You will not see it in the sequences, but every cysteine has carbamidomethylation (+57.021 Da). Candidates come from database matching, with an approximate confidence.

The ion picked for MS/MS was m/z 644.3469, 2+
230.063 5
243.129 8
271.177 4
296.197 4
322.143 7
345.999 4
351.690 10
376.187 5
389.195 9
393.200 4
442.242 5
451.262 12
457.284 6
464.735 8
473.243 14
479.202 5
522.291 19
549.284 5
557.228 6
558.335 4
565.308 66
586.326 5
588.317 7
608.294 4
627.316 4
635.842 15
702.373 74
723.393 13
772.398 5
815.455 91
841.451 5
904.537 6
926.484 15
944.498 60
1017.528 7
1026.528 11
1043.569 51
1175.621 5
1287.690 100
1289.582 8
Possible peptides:
1. LMVELHNLYR - confident
PTMs: none; Elemental formula: C58H94N16O15S; Precursor mass error: -1.0 ppm; Intensity explained: 80%; Bond coverage: 6 of 9; Source protein: Peptidase inhibitor 16 (PI16, Q6UXB8); Residues: 35-44; Residues the ladder does not order: L1-M2, L8-R10
Explained peaks:
1287.690: prec
815.455: y6
702.373: y5
565.308: y4
944.498: y7
1043.569: y8
522.291: y8^2+
926.484: y7-H2O
635.842: prec-NH3^2+
473.243: b4
723.393: b6
451.262: y3
1026.528: y8-NH3
351.690: y5^2+
586.326: b5
558.335: a5

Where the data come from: Sample organism: Homo sapiens. Proteolysis: trypsin. Instrument for these spectra: timsTOF Pro. The peak lists were processed by MaxQuant, which moves fragments of known charge to their 1+ m/z.